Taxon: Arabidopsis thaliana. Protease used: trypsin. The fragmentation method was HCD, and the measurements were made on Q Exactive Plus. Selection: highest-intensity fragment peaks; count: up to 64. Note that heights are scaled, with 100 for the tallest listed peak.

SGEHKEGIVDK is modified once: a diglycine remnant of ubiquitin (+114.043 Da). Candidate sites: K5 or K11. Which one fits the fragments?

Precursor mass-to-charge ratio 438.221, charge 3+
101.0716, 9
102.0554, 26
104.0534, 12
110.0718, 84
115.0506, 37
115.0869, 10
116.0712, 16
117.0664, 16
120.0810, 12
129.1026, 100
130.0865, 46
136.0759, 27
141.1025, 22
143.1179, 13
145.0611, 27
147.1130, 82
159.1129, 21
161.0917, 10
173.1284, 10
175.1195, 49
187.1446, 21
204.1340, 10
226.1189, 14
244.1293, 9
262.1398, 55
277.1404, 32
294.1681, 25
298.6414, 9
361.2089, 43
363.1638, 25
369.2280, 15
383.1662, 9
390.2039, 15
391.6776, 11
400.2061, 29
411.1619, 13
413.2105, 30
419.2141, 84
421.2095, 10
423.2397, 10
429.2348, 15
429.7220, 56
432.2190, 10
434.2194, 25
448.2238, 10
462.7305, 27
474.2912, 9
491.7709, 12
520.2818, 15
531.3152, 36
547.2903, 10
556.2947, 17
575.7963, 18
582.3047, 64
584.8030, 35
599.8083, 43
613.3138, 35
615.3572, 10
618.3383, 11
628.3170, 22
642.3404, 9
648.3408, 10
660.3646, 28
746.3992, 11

Assigned site K5: SGEHK[GG]EGIVDK. Ion evidence (y1+ at 147.1130, y2+ at 262.1398 and y3+ at 361.2089) fits K5, not K11.

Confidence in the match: 99%
What each peak is: 147.1130 -> y1+, 262.1398 -> y2+, 361.2089 -> y3+, 474.2912 -> y4+, 531.3152 -> y5+, 660.3646 -> y6+, 520.2818 -> y8++, 584.8030 -> y9++, 390.2039 -> y9+++, 613.3138 -> y10++, 145.0611 -> b2+, 411.1619 -> b4+, 391.6776 -> b6++, 129.1026 -> y1-H2O+, 130.0865 -> y1-NH3+, 244.1293 -> y2-H2O+, 575.7963 -> y9-H2O++, 383.1662 -> b6-NH3++, 117.0664 -> a2+, 432.2190 -> precursor-H2O+++, 102.0554 -> immonium E, 110.0718 -> immonium H